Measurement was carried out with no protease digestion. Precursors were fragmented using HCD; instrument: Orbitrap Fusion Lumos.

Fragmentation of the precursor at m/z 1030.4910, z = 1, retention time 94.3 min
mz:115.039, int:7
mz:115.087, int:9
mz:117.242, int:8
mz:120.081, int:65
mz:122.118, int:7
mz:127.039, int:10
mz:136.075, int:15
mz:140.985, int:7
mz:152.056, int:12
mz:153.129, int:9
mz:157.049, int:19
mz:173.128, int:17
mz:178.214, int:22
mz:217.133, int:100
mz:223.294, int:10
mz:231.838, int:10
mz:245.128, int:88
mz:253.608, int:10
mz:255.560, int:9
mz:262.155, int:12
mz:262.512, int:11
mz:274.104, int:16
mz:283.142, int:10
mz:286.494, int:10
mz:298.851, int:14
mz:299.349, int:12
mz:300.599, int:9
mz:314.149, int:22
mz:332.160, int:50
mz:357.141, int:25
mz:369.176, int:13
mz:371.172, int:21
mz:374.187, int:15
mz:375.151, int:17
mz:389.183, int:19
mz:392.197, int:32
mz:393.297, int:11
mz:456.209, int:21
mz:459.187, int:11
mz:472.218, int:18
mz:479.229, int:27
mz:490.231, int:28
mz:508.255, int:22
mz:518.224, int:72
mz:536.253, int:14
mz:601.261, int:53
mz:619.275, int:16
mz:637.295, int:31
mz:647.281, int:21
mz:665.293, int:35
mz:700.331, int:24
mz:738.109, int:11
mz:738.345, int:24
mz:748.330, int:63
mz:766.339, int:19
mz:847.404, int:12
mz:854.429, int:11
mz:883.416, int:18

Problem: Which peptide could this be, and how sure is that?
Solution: {"FPFSGETVF": "99%"}

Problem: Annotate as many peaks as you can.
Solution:
Imm-F 120.081
a2 217.133
b2 245.128
int SGE 274.104
int PFS-H2O 314.149
int PFS 332.160
int SGET 375.151
int PFSG 389.183
b3 392.197
b4 479.229
a5 508.255
int PFSGE 518.224
b5 536.253
int PFSGET 619.275
a6 637.295
b6-H2O 647.281
b6 665.293
a7 738.345
b7-H2O 748.330
b7 766.339
b8-H2O 847.404
y8 883.416

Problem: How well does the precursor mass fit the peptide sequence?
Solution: The error is +2.9 ppm, given a calculated m/z of 1030.4880.

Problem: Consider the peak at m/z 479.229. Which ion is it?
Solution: m/z 479.229 is due to b4, that is, the first 4 residues (FPFS), charge 1+.